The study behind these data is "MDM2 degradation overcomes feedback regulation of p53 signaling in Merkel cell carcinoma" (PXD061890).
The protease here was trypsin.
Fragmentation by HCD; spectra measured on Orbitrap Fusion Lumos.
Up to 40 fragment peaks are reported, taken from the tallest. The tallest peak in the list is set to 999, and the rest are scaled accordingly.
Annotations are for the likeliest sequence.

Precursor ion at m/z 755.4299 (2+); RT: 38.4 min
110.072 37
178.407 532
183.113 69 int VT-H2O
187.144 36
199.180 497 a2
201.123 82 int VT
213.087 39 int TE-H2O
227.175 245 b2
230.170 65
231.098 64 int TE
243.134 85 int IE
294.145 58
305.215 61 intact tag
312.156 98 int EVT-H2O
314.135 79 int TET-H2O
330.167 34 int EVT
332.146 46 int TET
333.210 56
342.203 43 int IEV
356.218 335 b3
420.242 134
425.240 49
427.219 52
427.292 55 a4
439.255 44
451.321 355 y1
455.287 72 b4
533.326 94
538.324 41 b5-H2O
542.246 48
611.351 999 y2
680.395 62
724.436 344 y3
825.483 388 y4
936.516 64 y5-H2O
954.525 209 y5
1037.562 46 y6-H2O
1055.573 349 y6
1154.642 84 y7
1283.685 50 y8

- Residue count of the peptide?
  10 amino acid residues.

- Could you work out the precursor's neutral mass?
  1508.845 Da, calculated as (m/z − 1.00728) × 2.

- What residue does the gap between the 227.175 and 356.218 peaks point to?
  Delta = 129.043; match: glutamate (E) (residue mass 129.043).

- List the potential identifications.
  LIEVTETIC[Carbamidomethyl]K[TMTpro] (confidence 99%)